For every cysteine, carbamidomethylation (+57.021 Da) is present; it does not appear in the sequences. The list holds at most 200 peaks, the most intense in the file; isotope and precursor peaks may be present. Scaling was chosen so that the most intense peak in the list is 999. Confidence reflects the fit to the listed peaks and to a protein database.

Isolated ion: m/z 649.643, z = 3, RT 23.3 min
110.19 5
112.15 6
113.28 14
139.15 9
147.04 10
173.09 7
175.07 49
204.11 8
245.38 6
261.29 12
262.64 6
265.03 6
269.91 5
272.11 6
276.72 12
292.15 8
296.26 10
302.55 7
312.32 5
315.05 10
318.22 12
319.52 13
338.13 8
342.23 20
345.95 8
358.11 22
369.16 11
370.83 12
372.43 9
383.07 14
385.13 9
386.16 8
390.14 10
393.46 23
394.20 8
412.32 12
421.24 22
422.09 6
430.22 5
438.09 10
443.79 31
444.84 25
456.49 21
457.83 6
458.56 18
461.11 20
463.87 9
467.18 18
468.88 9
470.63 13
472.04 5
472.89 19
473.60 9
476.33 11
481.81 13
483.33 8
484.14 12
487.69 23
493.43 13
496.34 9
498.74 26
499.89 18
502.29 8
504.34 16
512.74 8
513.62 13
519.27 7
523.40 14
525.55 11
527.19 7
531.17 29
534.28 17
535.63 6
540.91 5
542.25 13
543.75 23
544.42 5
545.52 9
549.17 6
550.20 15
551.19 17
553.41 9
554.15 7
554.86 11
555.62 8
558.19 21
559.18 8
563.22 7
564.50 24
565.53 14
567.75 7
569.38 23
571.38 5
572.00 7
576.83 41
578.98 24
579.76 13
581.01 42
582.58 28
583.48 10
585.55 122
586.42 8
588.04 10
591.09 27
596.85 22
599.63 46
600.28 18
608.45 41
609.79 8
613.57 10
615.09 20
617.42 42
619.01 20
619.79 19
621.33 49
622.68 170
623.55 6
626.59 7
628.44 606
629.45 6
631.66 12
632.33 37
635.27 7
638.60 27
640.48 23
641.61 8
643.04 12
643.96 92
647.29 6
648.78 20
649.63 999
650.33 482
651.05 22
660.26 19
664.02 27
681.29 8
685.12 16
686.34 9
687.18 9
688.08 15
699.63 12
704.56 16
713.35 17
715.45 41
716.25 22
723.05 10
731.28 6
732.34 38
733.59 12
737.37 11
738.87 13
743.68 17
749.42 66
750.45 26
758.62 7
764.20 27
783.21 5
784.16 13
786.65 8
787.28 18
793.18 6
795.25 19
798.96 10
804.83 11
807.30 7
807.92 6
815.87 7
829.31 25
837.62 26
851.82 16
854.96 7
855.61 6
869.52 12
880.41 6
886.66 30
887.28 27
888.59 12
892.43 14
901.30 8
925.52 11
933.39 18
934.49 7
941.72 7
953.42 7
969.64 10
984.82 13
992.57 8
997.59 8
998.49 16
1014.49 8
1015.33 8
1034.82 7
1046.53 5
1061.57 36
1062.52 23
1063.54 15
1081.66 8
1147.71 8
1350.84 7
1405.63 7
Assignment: SRDVQEAM(ox)QHQAEFVR
Certainty: firm
PTMs: oxidation on M8
Formula: C80H127N27O28S
Calculated monoisotopic mass: 1945.9065 Da
Cleavages seen: 8 of 15
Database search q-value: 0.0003
Identified fragments: y1 at 175.07, b3-NH3 at 342.23, y3 at 421.24, y3 M+1 at 422.09, y4 at 550.20, y5 at 621.33, precursor-H2O^3 at 643.96, b6 at 715.45, y6 at 749.42, y6 M+1 at 750.45, b8 at 933.39, b8 M+1 at 934.49, b9 at 1061.57, b9 M+1 at 1062.52

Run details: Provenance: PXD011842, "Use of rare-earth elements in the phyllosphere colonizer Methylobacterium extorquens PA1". The sample is from Methylorubrum extorquens PA1. Experimental condition: strain: PA1; material: bacterial cells. Digestion of the proteins employed trypsin. Peptides were fragmented with HCD and the spectra were recorded on Orbitrap Fusion. Low-resolution MS/MS; allow 0.5 m/z on fragment masses.